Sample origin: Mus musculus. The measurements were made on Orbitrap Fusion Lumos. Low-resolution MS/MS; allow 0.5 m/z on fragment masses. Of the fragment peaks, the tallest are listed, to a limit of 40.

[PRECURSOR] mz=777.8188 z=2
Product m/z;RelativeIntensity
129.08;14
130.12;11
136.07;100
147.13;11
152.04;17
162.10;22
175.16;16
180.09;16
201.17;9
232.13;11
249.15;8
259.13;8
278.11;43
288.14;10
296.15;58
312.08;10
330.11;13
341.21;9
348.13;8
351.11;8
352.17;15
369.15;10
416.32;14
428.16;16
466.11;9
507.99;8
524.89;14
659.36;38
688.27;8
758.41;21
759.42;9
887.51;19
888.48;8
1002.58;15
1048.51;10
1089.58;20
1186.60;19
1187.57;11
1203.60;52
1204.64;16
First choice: YT[+79.9663]GADERS[+79.9663]VQLR, probability 65%; alternatively Y[+79.9663]T[+79.9663]GADERSVQLR, probability 20%
Too few site-determining ions to place the modification firmly.
Marked peaks under the best match: y1 (175.16); y3 (416.32); y2 (288.14)